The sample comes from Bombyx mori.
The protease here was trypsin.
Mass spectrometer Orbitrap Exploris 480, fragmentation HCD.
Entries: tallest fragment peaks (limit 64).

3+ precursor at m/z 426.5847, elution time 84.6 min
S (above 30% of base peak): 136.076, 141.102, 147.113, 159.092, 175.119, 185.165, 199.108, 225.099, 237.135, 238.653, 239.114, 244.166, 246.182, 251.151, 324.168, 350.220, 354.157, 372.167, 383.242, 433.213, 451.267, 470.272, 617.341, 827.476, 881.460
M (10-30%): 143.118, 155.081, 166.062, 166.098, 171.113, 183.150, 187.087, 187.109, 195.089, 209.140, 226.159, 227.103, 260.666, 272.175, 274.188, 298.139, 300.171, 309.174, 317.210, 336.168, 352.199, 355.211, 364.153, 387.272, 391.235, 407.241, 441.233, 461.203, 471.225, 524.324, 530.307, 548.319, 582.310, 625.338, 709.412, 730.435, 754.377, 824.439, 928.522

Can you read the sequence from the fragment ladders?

Taking the precursor at m/z 426.5847 with its charge of 3+, we get a neutral mass of 1276.732 Da.

y ions read from the C-terminal end; the starting point is water plus a proton (19.018):
y1 147.113: +128.095 = K
y2 246.182: +99.069 = V
y3 383.242: +137.060 = H
y4 470.272: +87.030 = S
y5 617.341: +147.069 = F
y7 827.476: +210.135 = a gap that fits L/I + P (order open)
y8 928.522: +101.046 = T
Last y ion to whole peptide (MH+): 349.22 = an open gap

b ladder as read from the N-terminus, with a proton (1.007) as the base:
b? 350.220: +349.213 = an open gap
b? 451.267: +101.047 = T
b? 548.319: +97.052 = P

Joining the ladders at b 548.319 and y 617.341: 113.09 = L/I

Reading, N- to C-terminus: [349.213]TPLFSHVK (unresolved stretches are given as masses). I and L are not distinguished.

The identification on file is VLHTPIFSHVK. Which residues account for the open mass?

VLH weighs 349.211, for the gap of 349.213.
Total: 1276.729 Da calculated, 1276.732 Da from the precursor.

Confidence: 99%
Peaks accounted for:
y1 147.113
a2 185.165
y2 246.182
y5-H2O++ 300.171
y5++ 309.174
SHV internal 324.168
HTP internal 336.168
b3 350.220
LHT internal 352.199
FSH-H2O internal 354.157
FSH internal 372.167
y3 383.242
b4 451.267
y4 470.272
b5-H2O 530.307
b5 548.319
y5 617.341
y7 827.476
y8 928.522